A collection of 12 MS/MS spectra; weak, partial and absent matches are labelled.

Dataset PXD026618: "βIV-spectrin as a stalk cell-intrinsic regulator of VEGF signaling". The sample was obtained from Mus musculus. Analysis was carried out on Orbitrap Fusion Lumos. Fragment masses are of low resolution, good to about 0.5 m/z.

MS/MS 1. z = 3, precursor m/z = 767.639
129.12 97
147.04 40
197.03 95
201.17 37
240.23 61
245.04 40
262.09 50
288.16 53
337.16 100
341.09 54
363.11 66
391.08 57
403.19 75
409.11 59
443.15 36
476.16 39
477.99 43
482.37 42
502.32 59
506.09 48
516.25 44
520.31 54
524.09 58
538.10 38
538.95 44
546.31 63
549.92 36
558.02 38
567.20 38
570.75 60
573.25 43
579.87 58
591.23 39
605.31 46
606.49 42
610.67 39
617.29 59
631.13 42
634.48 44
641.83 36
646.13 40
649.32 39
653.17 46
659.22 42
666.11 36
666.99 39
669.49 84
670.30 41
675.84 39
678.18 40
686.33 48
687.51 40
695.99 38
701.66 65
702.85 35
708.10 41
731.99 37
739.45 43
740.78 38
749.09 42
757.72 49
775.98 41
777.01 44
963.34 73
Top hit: [Dehydrated]-EIS[Phospho]DDEAEEEKGEKEEEDK via the M+1 peak
Certainty: 0.99
Other possibilities: none close
Modified residues: dehydration on the N-terminus and phosphorylation on S3
Explained intensity: 20%
Marked peaks:
y1 +K: 147.04
y2 +D: 262.09
y3 +E: 391.08
y4 +E: 520.31
y5 +E: 649.32
y8 +GEK: 963.34
y9^2+ +K: 546.31
y10^2+ +E: 610.67
b10^2+: 605.31
b11^2+ +K: 669.49
a2: 197.03

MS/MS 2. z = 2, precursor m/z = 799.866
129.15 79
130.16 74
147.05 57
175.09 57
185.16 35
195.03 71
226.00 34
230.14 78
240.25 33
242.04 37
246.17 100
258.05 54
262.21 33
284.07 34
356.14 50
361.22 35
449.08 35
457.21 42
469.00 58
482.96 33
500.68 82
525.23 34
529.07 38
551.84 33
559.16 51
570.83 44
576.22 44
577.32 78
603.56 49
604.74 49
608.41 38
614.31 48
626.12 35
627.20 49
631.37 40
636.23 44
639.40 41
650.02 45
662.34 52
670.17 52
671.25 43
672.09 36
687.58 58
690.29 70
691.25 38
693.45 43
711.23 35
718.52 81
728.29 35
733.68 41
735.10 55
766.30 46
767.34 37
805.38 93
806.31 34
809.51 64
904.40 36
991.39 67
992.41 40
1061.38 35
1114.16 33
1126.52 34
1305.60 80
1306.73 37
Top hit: TQGSSM[Oxidation]SVDLESDVK
Certainty: 0.99
Other possibilities: none close
Modified residues: oxidation on M6
Explained intensity: 25%
Marked peaks:
y1 +K: 147.05
y2 +V: 246.17
y3 +D: 361.22
y5 +ES: 577.32
y6 +L: 690.29
y7 +D: 805.38
y8 +V: 904.40
y9 +S: 991.39
b2 +TQ: 230.14
b4-H2O: 356.14
y6 iso1: 691.25
y7 iso1: 806.31
y9 iso1: 992.41

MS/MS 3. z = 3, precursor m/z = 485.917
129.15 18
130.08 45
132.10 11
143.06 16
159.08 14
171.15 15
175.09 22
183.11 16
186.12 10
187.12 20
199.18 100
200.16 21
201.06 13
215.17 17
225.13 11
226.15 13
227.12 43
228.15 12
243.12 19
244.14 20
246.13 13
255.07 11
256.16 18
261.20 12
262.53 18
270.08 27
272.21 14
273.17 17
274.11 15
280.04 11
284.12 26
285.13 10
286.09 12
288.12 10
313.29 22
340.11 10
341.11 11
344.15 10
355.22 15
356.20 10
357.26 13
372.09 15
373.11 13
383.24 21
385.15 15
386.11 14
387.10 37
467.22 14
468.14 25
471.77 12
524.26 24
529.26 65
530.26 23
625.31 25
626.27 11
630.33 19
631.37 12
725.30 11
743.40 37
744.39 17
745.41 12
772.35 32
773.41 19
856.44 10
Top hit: unassigned

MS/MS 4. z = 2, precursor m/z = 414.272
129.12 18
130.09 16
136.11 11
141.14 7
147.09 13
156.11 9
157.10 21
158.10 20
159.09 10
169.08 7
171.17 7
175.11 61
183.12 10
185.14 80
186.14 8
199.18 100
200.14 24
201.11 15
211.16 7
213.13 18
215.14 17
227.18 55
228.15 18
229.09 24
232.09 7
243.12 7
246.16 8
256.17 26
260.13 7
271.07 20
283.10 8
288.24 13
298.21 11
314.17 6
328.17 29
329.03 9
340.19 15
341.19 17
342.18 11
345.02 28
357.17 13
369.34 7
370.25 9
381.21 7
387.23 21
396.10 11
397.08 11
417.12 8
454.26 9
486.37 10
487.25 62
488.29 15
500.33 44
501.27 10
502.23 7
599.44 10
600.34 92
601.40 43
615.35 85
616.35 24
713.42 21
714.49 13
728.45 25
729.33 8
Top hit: unknown

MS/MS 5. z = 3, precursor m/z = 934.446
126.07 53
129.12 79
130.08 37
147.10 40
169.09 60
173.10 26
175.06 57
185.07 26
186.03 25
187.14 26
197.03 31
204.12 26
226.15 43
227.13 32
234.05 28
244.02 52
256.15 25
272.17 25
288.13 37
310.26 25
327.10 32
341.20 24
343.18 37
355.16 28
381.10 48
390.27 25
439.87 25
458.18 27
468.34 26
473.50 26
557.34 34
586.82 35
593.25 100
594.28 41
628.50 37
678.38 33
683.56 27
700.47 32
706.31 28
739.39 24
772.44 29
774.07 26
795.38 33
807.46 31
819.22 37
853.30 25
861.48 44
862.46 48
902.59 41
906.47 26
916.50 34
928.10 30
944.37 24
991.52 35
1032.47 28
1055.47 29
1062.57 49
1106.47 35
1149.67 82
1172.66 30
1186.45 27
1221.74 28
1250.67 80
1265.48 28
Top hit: no confident match

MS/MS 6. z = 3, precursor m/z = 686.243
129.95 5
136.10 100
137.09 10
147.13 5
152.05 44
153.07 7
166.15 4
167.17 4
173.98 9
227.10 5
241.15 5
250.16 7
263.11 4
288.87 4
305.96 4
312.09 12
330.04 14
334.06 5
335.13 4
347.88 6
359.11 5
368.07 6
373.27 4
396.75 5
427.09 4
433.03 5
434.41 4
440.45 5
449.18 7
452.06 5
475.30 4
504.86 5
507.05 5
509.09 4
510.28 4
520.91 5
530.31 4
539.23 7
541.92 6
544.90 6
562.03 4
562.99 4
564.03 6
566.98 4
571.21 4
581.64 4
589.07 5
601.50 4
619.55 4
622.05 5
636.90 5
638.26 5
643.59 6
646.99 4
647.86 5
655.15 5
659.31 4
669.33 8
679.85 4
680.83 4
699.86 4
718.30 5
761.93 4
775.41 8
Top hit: none found

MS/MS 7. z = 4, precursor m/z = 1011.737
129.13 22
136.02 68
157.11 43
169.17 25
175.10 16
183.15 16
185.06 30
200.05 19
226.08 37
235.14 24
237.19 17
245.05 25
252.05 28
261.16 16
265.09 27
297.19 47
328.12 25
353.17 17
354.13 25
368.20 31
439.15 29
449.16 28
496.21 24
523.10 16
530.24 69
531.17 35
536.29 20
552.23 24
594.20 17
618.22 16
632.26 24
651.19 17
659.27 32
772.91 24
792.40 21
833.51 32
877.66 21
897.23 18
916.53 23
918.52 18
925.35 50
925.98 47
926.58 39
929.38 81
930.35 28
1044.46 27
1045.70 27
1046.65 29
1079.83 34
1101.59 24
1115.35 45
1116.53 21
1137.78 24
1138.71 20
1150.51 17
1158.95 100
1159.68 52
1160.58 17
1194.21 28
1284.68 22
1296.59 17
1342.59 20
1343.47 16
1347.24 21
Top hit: no confident match

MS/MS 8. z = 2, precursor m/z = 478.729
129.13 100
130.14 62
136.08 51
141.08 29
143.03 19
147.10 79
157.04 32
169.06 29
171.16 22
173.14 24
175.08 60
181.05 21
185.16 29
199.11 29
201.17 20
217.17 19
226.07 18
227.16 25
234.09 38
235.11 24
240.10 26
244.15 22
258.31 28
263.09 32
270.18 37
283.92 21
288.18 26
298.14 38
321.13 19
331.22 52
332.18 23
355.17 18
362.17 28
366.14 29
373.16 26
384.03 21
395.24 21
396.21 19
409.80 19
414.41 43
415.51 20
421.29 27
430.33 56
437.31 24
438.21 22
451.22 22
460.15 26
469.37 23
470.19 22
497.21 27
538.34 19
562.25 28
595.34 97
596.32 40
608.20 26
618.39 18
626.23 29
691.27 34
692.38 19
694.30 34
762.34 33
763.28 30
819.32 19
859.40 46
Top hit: M[Oxidation]DVGTVYR
Certainty: 0.99
Other possibilities: none close
Modified residues: oxidation on M1
Explained intensity: 23%
Marked peaks:
y1 +R: 175.08
y3 +VY: 437.31
y4 +T: 538.34
y5 +G: 595.34
y5^2+: 298.14
y6 +V: 694.30
b2 +M[Oxidation]D: 263.09
b3 +V: 362.17
y1-H2O: 157.04
y2-NH3: 321.13
immonium Y: 136.08
y5 iso1: 596.32

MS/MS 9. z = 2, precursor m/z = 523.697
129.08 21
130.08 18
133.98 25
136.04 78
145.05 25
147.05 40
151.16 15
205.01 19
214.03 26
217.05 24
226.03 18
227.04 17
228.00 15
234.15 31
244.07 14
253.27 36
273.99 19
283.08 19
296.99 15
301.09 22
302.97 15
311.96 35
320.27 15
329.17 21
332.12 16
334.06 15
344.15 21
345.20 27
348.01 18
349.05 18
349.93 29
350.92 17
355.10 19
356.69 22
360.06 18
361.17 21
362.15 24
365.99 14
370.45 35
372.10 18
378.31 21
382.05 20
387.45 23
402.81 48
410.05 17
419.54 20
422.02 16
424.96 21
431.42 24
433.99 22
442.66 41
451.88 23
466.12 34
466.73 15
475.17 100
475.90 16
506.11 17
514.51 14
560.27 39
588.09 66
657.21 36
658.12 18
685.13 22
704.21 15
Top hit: SGM[Oxidation]S[Phospho]PEQSK
Certainty: 0.99
Other possibilities: none close
Modified residues: oxidation on M3 and phosphorylation on S4
Explained intensity: 32%
Marked peaks:
y1 +K: 147.05
y2 +S: 234.15
y3 +Q: 362.15
y5 +PE: 588.09
b2 +SG: 145.05
b6: 685.13
y1-H2O: 129.08
y2-NH3: 217.05
y3-H2O: 344.15
y6-H3PO4: 657.21
y7-H3PO4^2+: 402.81
b3-H2O: 273.99
b4-H3PO4: 361.17
prec-H3PO4^2+: 475.17
y6-H3PO4 iso1: 658.12

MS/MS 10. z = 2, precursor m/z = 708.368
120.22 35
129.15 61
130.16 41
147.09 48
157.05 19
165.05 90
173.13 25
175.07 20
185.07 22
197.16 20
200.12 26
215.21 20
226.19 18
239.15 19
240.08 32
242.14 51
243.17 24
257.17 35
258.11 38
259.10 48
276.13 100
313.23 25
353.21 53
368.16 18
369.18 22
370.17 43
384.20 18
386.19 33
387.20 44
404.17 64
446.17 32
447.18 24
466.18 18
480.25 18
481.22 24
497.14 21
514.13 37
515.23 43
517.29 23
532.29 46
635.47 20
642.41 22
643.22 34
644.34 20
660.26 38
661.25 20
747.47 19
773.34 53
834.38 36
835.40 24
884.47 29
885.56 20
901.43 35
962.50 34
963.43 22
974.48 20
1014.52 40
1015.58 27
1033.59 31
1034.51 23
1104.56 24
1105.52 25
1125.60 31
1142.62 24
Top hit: no confident match

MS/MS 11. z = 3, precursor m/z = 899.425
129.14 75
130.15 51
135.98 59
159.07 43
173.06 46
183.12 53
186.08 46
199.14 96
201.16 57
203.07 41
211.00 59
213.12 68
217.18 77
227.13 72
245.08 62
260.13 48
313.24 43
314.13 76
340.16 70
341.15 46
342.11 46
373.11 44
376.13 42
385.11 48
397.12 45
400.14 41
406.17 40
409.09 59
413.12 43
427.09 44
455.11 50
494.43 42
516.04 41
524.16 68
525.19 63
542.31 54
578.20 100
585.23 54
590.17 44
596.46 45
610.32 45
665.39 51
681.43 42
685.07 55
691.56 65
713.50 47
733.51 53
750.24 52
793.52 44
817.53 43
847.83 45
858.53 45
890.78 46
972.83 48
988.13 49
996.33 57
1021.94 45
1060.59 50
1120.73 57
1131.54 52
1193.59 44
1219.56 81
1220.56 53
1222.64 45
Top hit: [Gln->pyro-Glu]-QVEDSLPFPDYSDPTEVKFEELK via the M+1 peak
Certainty: 0.99
Other possibilities: none close
Modified residues: cyclisation to pyroglutamate on the N-terminus
Explained intensity: 20%
Marked peaks:
y2 +LK: 260.13
y5 +FEE: 665.39
y10: 1219.56
y16^2+: 972.83
b2 +[Gln->pyro-Glu]-QV: 211.00
b3 +E: 340.16
b4 +D: 455.11
b9: 996.33
b12^2+ +DYS: 681.43
a2: 183.12
immonium Y: 135.98
y10 iso1: 1220.56

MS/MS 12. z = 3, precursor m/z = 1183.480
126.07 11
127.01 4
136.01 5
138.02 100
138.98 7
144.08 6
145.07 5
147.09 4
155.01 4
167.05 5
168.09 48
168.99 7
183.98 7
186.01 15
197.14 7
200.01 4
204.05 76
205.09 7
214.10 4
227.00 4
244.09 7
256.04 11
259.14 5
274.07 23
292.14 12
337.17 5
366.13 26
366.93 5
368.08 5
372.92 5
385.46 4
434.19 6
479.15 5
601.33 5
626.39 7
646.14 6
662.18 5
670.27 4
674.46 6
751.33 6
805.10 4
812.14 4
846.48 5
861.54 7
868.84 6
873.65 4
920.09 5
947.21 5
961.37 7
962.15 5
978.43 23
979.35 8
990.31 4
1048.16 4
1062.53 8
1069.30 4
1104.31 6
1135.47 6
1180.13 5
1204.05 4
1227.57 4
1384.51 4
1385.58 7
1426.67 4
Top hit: no peptide assigned